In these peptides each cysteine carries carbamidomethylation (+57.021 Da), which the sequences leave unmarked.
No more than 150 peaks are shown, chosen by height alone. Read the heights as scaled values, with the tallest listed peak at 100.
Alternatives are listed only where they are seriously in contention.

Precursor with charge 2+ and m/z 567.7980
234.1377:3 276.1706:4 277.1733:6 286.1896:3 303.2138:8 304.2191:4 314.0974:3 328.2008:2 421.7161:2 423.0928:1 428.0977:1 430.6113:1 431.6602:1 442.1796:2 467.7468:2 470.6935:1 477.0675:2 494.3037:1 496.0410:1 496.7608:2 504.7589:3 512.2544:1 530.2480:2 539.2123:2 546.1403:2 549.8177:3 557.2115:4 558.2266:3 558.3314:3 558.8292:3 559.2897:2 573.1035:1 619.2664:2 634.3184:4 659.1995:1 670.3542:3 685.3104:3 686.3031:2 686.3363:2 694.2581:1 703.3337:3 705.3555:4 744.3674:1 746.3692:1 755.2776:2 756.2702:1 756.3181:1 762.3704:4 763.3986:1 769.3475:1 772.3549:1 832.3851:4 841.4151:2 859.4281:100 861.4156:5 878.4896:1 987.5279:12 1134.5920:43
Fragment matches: 303.2138 y2 +KR, 634.3184 y5 +SED, 705.3555 y6 +A, 762.3704 y7 +G, 859.4281 y8 +P, 987.5279 y9 +K, 276.1706 b2 +FK, 832.3851 b8, 286.1896 y2-NH3, 744.3674 y7-H2O, 841.4151 y8-H2O, 559.2897 p-NH3^2, 1134.5920 p
Candidates, best first: {"FKPGASEDKR": "confident, 99%"}
Mods: none
Formula: C49H79N15O16
Precursor mass error: -1.3 ppm
Cleavages seen: 6 of 9
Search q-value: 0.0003
Protein: Purine nucleoside phosphorylase (CCNA_00523, A0A0H3C4W1)
Protein positions: 193-202
Species: Caulobacter vibrioides
Peptide ends: one end was not made by the enzyme

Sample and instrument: The material is from Caulobacter vibrioides NA1000. Sample conditions: strain: NA1000; material: whole cells. Proteolysis was carried out with trypsin. MS instrument: timsTOF Pro.